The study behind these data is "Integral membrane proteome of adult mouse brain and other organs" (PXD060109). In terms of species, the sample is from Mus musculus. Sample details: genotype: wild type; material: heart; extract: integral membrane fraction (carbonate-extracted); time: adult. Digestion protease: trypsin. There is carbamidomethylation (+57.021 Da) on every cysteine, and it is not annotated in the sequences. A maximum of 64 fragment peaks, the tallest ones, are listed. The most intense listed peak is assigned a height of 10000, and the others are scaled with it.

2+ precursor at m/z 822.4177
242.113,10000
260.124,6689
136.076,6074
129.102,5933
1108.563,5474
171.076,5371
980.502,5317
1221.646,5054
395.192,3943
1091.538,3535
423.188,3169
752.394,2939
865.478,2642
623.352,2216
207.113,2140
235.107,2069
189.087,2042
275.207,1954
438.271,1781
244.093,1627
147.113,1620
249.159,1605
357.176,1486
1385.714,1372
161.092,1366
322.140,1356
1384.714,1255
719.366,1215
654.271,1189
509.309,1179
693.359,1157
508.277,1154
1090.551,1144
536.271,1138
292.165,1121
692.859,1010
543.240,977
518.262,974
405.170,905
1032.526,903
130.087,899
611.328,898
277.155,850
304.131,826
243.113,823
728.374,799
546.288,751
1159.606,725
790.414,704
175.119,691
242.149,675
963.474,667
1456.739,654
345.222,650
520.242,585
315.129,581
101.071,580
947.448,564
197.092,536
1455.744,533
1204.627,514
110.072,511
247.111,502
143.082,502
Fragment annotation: 147.11: y1 | 275.21: y2 | 438.27: y3 | 509.31: y4 | 623.35: y5 | 752.39: y6 | 865.48: y7 | 980.50: y8 | 1108.56: y9 | 1221.65: y10 | 611.33: y10++ | 1384.71: y11 | 692.86: y11++ | 1455.74: y12 | 728.37: y12++ | 189.09: b2 | 260.12: b3 | 423.19: b4 | 536.27: b5 | 129.10: y1-H2O | 130.09: y1-NH3 | 963.47: y8-NH3 | 1090.55: y9-H2O | 1091.54: y9-NH3 | 1204.63: y10-NH3 | 719.37: y12-H2O++ | 171.08: b2-H2O | 242.11: b3-H2O | 518.26: b5-H2O | 161.09: a2 | 395.19: a4 | 508.28: a5 | 207.11: internal-AY-CO | 235.11: internal-AY | 242.15: internal-LQ | 244.09: internal-QD | 249.16: internal-YL-CO | 277.16: internal-YL | 292.17: internal-YK | 304.13: internal-SAY-H2O | 315.13: internal-ENA | 322.14: internal-SAY | 357.18: internal-LQD | 520.24: internal-YLQD | 101.07: immonium Q | 136.08: immonium Y | 693.36: y11++ isotope | 1385.71: y11 isotope | 1456.74: y12 isotope
Hits:
* TSAYLQDIENAYKK - very strong
Formula: C73H114N18O25 | Theoretical neutral mass: 1642.8203 Da | Share of listed intensity explained: 91% | Backbone bonds with an ion: 12 of 13 | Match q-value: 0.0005 | Taxon: Mus musculus | Neutral mass: 1642.821 Da | Cleavage: one end was not made by the enzyme | Residues the ladder does not order: T1-S2